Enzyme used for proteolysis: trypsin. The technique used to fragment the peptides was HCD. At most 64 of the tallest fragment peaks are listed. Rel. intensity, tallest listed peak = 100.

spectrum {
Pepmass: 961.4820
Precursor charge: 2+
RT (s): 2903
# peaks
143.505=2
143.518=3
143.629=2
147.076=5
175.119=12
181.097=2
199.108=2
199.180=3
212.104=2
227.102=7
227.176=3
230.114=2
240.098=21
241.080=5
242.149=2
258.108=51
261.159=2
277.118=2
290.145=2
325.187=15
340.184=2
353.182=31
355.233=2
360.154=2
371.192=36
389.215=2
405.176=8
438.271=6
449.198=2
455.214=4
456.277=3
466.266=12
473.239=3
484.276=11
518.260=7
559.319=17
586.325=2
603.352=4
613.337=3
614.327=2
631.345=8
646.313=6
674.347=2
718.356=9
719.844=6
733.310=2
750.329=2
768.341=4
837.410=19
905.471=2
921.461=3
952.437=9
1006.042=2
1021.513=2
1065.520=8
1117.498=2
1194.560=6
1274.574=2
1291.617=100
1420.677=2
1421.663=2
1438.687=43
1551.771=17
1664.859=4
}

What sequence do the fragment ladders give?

Since the precursor at m/z 961.4820 has charge 2+, its neutral mass is 1920.949 Da.

y series read C-terminus first; origin at water plus a proton (19.018):
y1 175.119: +156.101 = R
y2 290.145: +115.026 = D
y3 389.215: +99.070 = V
y 559.319: +170.104 = a mass that would fit A + V, or G + L/I
y 674.347: +115.028 = D
y 837.410: +163.063 = Y
y 952.437: +115.027 = D
y 1065.520: +113.083 = L/I
y 1194.560: +129.040 = E
y 1291.617: +97.057 = P
y 1438.687: +147.070 = F
y 1551.771: +113.084 = L/I
y 1664.859: +113.088 = L/I
Last y -> MH+ (whole peptide): 257.10 = a mass that would fit A + W, or C(+57.02) + P, or E + Q

b series, read from the N-terminus, beginning at a proton (1.007):
b2 258.108: +257.101 = a mass that would fit A + W, or C(+57.02) + P, or E + Q
b3 371.192: +113.084 = L/I
b4 484.276: +113.084 = L/I
b5 631.345: +147.069 = F

Together the steps give <257.101>LLFPELDYD<170.104>VDR, with each open stretch written as its mass. L stands for leucine or isoleucine, which have the same mass.

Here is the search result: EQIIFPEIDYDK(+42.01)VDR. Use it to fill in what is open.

- EQ: calculated 257.101, observed 257.101
- K(+42.01): calculated 170.106, observed 170.104
Calculated mass 1920.947 Da; observed 1920.949 Da.

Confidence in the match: 0.90
Ion assignments: 1291.617: y10 | 258.108: b2 | 1438.687: y11 | 371.192: b3 | 353.182: b3-H2O | 240.098: b2-H2O | 837.410: y6 | 559.319: y4 | 1551.771: y12 | 175.119: y1 | 466.266: b4-H2O | 484.276: b4 | 952.437: y7 | 631.345: b5 | 1065.520: y8 | 227.102: int PE | 646.313: y10++ | 1194.560: y9 | 719.844: y11++ | 241.080: b2-NH3 | 455.214: int PEID | 1664.859: y13 | 603.352: a5 | 227.176: int II | 199.180: int II-CO | 613.337: b5-H2O | 199.108: int PE-CO | 389.215: y3 | 261.159: int IF | 674.347: y5 | 290.145: y2 | 340.184: int PEI | 230.114: a2 | 242.149: int QI | 1420.677: y11-H2O | 1421.663: y11-NH3 | 355.233: int QII